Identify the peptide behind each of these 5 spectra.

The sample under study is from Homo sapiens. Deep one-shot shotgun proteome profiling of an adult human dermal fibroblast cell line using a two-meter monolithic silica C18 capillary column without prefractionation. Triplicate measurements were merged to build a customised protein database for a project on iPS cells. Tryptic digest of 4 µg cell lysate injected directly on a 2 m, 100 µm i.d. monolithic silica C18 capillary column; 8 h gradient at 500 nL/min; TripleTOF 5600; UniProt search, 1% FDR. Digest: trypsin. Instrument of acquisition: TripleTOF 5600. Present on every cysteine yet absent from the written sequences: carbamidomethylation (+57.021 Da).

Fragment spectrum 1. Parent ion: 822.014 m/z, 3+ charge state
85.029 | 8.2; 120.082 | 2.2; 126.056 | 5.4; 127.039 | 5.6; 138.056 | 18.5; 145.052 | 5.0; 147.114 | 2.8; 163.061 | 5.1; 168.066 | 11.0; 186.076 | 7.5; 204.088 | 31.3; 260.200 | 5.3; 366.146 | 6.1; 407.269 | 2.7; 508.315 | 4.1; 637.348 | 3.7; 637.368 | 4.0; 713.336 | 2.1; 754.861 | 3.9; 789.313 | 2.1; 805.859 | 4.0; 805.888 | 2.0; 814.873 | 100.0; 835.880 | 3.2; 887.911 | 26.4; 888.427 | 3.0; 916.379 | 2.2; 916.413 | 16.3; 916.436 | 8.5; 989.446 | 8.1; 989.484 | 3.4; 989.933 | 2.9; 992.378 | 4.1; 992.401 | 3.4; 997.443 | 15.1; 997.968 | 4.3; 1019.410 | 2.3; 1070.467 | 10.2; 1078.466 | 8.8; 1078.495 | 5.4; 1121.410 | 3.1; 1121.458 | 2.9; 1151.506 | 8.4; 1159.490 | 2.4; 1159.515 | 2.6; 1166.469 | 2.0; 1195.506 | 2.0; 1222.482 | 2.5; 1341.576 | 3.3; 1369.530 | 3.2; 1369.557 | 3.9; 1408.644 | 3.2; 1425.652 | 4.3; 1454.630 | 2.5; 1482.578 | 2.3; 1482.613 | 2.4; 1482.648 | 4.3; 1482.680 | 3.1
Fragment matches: 147.11 -> y1 | 260.20 -> y2 | 407.27 -> y3 | 508.32 -> y4 | 637.35 -> y5 | 789.31 -> b7 | 1019.41 -> b9 | 1166.47 -> b10 | 138.06 -> HexNAc fragment oxonium | 168.07 -> HexNAc-2H2O oxonium | 186.08 -> HexNAc-H2O oxonium | 204.09 -> HexNAc oxonium | 366.15 -> HexHexNAc oxonium | 713.34 -> Y0^2 | 814.87 -> Y1^2 | 887.91 -> Y1+Fuc^2 | 916.41 -> Y2^2 | 989.45 -> Y2+Fuc^2 | 997.44 -> Y3^2 | 1078.47 -> Y4^2 | 1159.49 -> Y5^2 | 1425.65 -> Y0 | 120.08 -> F immonium
Possible sequences:
- NDRN[Glycan:HexNAc2Hex3Fuc1]SSDETFLK: 0.90
Matched intensity: 67% | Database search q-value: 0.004 | Observed mass: 2463.020 Da

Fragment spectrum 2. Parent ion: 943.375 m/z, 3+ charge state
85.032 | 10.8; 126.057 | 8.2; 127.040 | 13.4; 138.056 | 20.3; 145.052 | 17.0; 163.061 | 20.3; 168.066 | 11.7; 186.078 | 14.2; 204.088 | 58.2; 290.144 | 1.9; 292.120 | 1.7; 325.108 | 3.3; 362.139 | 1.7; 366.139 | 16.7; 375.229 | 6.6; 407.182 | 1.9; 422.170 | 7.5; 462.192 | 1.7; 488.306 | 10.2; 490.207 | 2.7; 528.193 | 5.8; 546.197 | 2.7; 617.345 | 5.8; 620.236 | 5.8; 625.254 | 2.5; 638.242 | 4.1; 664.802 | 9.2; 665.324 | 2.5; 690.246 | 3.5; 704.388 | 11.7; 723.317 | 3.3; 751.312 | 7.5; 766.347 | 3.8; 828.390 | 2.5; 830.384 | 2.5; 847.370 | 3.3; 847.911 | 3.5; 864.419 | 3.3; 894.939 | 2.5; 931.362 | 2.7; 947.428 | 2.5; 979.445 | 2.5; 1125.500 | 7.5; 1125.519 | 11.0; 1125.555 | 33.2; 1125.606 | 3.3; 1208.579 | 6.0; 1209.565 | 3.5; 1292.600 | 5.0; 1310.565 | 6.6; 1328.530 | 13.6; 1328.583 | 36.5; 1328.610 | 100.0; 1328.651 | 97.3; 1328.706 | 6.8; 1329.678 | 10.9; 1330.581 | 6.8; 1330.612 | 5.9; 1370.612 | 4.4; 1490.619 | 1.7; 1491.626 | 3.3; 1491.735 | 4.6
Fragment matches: 375.23 -> y3 | 488.31 -> y4 | 617.35 -> y5 | 704.39 -> y6 | 422.17 -> b4 | 638.24 -> b6 | 751.31 -> b7 | 864.42 -> b8 | 979.45 -> b9 | 620.24 -> b6-H2O | 847.37 -> b8-NH3 | 138.06 -> HexNAc fragment oxonium | 168.07 -> HexNAc-2H2O oxonium | 186.08 -> HexNAc-H2O oxonium | 204.09 -> HexNAc oxonium | 366.14 -> HexHexNAc oxonium | 528.19 -> Hex2HexNAc oxonium | 664.80 -> Y1^2 | 766.35 -> Y2^2 | 1125.56 -> Y0 | 1328.61 -> Y1
Possible sequences:
- GSN[Glycan:HexNAc2Hex8]YSEILDK: 0.90
Matched intensity: 49% | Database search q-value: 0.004 | Observed mass: 2827.103 Da

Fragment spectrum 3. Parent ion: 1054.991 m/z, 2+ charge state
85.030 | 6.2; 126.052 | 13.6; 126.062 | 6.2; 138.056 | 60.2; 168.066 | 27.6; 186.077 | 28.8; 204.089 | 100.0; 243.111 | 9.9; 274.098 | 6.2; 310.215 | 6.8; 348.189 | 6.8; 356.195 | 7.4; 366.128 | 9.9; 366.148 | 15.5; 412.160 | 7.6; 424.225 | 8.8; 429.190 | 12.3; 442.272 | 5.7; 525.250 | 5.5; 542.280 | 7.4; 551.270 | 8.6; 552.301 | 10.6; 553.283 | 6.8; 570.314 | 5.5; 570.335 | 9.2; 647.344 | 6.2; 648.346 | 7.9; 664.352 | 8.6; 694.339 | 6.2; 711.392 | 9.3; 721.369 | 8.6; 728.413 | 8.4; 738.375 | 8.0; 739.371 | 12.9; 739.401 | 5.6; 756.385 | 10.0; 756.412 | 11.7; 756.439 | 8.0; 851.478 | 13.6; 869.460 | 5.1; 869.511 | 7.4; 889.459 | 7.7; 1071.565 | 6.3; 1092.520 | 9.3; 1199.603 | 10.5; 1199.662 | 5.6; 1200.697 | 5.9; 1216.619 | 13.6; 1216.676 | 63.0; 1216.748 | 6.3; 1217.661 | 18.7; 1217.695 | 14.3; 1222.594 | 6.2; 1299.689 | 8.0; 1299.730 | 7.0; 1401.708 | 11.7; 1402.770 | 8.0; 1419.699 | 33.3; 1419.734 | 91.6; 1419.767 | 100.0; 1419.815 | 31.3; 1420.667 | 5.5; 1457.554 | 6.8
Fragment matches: 348.19 -> y3 | 647.34 -> y5 | 889.46 -> y7 | 552.30 -> y9^2 | 442.27 -> b4 | 570.34 -> b5 | 756.41 -> b6 | 310.22 -> b3-H2O | 739.37 -> b6-NH3 | 851.48 -> b7-H2O | 728.41 -> a6 | 138.06 -> HexNAc fragment oxonium | 168.07 -> HexNAc-2H2O oxonium | 186.08 -> HexNAc-H2O oxonium | 204.09 -> HexNAc oxonium | 1216.68 -> Y0 | 1419.73 -> Y1 | 243.11 -> int(NQ) | 356.20 -> int(INQ) | 429.19 -> int(NQW) | 542.28 -> int(INQW)
Possible sequences:
- LTINQWISN[Glycan:HexNAc2Hex3]K: 0.90
Matched intensity: 51% | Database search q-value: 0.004 | Observed mass: 2107.967 Da

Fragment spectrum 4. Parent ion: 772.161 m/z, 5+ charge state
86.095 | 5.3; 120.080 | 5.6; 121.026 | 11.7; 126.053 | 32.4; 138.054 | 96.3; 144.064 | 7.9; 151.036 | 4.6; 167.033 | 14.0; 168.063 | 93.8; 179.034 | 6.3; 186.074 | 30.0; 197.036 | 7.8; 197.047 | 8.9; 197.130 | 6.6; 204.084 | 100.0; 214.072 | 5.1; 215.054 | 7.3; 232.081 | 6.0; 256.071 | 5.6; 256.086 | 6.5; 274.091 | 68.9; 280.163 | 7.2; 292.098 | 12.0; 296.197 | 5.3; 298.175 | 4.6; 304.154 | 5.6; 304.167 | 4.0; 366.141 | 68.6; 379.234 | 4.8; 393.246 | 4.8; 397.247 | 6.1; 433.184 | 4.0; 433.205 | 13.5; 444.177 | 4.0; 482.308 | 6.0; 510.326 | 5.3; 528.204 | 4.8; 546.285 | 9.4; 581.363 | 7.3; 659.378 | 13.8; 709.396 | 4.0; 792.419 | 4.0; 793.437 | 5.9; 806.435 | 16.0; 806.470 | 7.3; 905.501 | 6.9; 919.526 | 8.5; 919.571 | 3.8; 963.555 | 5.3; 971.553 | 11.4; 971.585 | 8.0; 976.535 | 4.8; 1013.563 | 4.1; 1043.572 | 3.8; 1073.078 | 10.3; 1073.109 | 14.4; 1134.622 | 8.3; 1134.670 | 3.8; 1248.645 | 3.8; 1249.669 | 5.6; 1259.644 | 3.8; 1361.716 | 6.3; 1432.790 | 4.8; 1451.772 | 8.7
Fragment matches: 304.17 -> y2 | 433.21 -> y3 | 546.29 -> y4 | 659.38 -> y5 | 806.44 -> y6 | 919.53 -> y7 | 1134.62 -> y9 | 1248.65 -> y10 | 1361.72 -> y11 | 1432.79 -> y12 | 197.13 -> b2 | 296.20 -> b3 | 397.25 -> b4 | 510.33 -> b5 | 581.36 -> b6 | 379.23 -> b4-H2O | 905.50 -> b9-NH3 | 138.05 -> HexNAc fragment oxonium | 144.06 -> HexNAc fragment oxonium | 168.06 -> HexNAc-2H2O oxonium | 186.07 -> HexNAc-H2O oxonium | 204.08 -> HexNAc oxonium | 366.14 -> HexHexNAc oxonium | 971.55 -> Y0^2 | 1073.11 -> Y1^2 | 298.18 -> int(PVT) | 86.10 -> L/I immonium | 120.08 -> F immonium
Possible sequences:
- VPVTLALNNTLFLIEER plus an N-glycan near 1915 Da; its composition is open: 0.90
Observed mass: 3855.769 Da

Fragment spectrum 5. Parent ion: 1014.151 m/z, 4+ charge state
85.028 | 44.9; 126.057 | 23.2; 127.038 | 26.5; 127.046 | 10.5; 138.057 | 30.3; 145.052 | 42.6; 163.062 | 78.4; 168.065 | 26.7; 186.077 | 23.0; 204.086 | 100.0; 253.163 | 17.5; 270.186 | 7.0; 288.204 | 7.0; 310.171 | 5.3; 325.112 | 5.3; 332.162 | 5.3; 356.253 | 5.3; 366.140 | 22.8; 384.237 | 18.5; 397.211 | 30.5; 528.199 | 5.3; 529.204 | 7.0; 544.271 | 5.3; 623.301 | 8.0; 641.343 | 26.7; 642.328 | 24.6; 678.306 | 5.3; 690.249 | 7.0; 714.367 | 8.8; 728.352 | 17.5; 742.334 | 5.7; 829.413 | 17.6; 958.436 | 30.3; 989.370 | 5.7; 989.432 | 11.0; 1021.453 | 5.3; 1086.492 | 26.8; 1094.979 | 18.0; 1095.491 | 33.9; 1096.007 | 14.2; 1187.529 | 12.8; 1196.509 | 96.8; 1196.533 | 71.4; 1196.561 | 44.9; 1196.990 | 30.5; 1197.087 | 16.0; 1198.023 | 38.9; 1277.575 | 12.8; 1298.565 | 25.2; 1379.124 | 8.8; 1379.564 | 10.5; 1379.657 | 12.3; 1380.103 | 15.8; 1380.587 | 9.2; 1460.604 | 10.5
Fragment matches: 310.17 -> y2 | 397.21 -> y3 | 544.27 -> y4 | 728.35 -> y6 | 989.43 -> y8 | 384.24 -> b3 | 829.41 -> b7 | 958.44 -> b8 | 1086.49 -> b9 | 253.16 -> b2-NH3 | 623.30 -> b5-H2O | 138.06 -> HexNAc fragment oxonium | 168.07 -> HexNAc-2H2O oxonium | 186.08 -> HexNAc-H2O oxonium | 204.09 -> HexNAc oxonium | 366.14 -> HexHexNAc oxonium | 528.20 -> Hex2HexNAc oxonium | 1094.98 -> Y0^2 | 1196.53 -> Y1^2 | 1379.12 -> Y3^2
Possible sequences:
- LRNPCTSEQN[Glycan:HexNAc2Hex9]CTSPFSYK: 0.90
Matched intensity: 40% | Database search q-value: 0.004 | Observed mass: 4052.575 Da